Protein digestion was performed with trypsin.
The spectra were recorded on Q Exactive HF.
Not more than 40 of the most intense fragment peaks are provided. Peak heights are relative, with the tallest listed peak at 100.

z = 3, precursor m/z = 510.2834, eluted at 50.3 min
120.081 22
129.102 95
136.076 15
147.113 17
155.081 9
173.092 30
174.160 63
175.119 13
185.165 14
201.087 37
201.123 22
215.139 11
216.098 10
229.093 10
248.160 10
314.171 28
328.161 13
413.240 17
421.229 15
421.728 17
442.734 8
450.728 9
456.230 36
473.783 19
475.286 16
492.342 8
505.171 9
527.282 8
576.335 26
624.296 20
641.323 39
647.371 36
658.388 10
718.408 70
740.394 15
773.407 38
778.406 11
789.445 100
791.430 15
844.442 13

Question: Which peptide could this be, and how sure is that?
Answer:
1. AELVNNVAAATNLTK (0.99)

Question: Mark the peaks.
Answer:
ion	m/z
y(8)	789.45
y(1)-H2O	129.10
y(7)	718.41
b(6)	641.32
b(2)	201.09
y(6)	647.37
a(2)	173.09
b(3)	314.17
y(5)	576.34
b(6)-NH3	624.30
y(1)	147.11
b(4)	413.24
y(4)	475.29
b(7)	740.39
int(VNN)	328.16
int(LT)	215.14
y(2)	248.16
int(NN)	229.09
int(TN)	216.10
b(5)	527.28

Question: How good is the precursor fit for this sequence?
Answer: The calculated m/z comes out at 510.2825, for an error of +1.8 ppm.